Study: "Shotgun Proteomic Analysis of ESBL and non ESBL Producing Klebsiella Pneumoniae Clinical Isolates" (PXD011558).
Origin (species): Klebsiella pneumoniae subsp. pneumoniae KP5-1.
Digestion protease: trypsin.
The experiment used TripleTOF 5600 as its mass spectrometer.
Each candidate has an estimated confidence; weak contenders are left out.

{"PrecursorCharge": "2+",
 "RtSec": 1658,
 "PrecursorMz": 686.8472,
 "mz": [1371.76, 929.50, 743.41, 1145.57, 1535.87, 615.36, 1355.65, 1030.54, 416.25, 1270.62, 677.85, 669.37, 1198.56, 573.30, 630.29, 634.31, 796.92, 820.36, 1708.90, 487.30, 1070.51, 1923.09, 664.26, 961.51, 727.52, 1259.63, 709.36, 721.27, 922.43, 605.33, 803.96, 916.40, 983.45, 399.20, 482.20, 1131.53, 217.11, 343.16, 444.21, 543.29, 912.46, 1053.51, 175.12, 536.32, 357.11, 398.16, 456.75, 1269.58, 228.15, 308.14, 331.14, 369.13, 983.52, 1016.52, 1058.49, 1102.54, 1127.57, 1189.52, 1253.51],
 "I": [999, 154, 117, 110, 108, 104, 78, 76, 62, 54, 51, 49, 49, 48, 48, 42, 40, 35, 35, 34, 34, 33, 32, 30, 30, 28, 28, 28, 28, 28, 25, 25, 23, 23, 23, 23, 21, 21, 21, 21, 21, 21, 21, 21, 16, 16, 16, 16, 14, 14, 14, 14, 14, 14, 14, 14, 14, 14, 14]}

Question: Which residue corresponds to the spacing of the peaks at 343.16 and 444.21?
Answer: With a residue mass of 101.05, threonine (T) matches the gap of 101.05.

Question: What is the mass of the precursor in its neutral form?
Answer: Neutral mass = 2 × (m/z − 1.00728) = 1371.680 Da.

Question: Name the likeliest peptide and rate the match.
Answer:
1) LNDTWQQALQR | 99%

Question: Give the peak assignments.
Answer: {"175.12": "y1 +R", "416.25": "y3 +LQ", "487.30": "y4 +A", "615.36": "y5 +Q", "743.41": "y6 +Q", "929.50": "y7 +W", "1030.54": "y8 +T", "1145.57": "y9 +D", "573.30": "y9 2+", "1259.63": "y10 +N", "343.16": "b3 +LND", "444.21": "b4 +T", "630.29": "b5 +W", "1070.51": "b9", "1198.56": "b10 +Q", "912.46": "y7-NH3", "456.75": "y7-NH3 2+", "1127.57": "y9-H2O", "1053.51": "b9-NH3", "677.85": "precursor-H2O 2+"}